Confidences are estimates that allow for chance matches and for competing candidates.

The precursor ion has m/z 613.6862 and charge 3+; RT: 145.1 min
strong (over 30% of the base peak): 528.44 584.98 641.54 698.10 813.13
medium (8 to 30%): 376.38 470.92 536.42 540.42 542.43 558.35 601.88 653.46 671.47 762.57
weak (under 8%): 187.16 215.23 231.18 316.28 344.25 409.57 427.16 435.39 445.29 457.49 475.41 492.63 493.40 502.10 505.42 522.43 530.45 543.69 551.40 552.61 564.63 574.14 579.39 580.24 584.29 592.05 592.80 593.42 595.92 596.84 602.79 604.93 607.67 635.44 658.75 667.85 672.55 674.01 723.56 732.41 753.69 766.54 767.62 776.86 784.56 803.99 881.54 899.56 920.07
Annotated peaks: y1+ +K[TMT6plex] = 376.38, y5++ = 435.39, y6++ +A = 470.92, y7++ +D = 528.44, y8++ +L = 584.98, y9++ +I = 641.54, y10++ +L = 698.10, y11++ +E = 762.57, y12++ +T = 813.13, y12+++ = 542.43, b2+ +TL = 215.23, b4+ +TE = 445.29, b5+ +L = 558.35, b6+ +I = 671.47, b7+ +L = 784.56, b8+ +D = 899.56, y12-H2O+++ = 536.42, b5-H2O+ = 540.42, b6-H2O+ = 653.46, b7-H2O+ = 766.54, b8-H2O+ = 881.54, a2+ = 187.16, b6+ iso1 = 672.55, b7-H2O+ iso1 = 767.62
Top hit: TLTELILDAQEHVK[TMT6plex] (0.99)
Mods: a TMT 6/10/11-plex tag on K14; Calculated monoisotopic mass: 1838.0352 Da; Precursor error: +0.8 ppm; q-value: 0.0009; Source protein: Nucleolar transcription factor 1 (UBTF, P17480); Protein positions: 84-97; Taxon: Homo sapiens; Measured neutral mass: 1838.037 Da; Residues whose order the peaks leave open: T1-L2, Q10-V13

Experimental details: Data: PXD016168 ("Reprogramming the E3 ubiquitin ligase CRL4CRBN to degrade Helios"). Material from Homo sapiens was analysed. Sample details: run type: fraction series; strain: Jurkat; material: cells; health: T-cell acute lymphoblastic leukemia cell line; time: 4 hours; tmt channels: vehicle (DMSO) x3, ALV1 1 µM, ALV2 1 µM; fraction: 23. Peptides were generated by digestion with trypsin. MS2 spectra: CID, acquired on Orbitrap Fusion Lumos. Fragment m/z values are accurate only to about 0.5.